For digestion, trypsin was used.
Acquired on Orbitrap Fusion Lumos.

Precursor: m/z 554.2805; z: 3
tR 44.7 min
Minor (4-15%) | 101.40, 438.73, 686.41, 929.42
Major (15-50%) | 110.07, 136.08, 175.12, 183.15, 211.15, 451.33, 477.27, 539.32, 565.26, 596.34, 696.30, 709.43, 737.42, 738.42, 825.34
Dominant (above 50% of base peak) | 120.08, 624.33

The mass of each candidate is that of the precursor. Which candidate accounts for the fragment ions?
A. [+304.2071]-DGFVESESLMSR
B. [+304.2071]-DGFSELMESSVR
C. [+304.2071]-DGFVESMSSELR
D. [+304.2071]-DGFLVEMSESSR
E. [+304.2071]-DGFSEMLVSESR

Candidate D.

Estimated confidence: 99%
Assignments: 175.12 is y1 +R; 565.26 is y5; 696.30 is y6 +M; 825.34 is y7 +E; 477.27 is b2 +[+304.2071]-DG; 624.33 is b3 +F; 737.42 is b4 +L; 596.34 is a3; 709.43 is a4; 120.08 is F immonium